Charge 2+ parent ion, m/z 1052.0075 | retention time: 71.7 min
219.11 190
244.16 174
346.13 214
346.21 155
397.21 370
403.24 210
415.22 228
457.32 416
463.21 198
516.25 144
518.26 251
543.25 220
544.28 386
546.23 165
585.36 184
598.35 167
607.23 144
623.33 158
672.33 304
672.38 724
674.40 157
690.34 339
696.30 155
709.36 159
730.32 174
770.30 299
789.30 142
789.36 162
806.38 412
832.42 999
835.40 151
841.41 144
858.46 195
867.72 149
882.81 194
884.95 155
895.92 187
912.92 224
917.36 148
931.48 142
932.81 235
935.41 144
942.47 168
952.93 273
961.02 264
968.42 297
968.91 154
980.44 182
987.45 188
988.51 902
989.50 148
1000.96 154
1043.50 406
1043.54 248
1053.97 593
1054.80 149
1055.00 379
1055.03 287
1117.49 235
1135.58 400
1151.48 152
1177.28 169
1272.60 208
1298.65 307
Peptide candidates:
1. VVDTFQDYFGVC(cam)SEPVIK, probability 99%
Chemical formula: C96H143N21O30S; Calculated monoisotopic mass: 2102.0030 Da; Explained intensity: 40%; Precursor neutral mass: 2102.000 Da
Assigned peaks: 397.21: b4-18, 415.22: b4, 463.21: internal VDTF, 544.28: b5-18, 585.36: y5, 672.33: b6-18, 672.38: y6, 690.34: b6, 832.42: y7, 931.48: y8, 952.93: y16^2, 968.42: b8, 988.51: y9, 1043.50: precursor-17^2, 1135.58: y10, 1298.65: y11

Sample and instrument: The sample under study is from Homo sapiens. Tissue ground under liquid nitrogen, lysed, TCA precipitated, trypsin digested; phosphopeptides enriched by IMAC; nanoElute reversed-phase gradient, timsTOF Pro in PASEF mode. Sample details: material: esophagogastric junction tissue. The proteins had been digested by trypsin.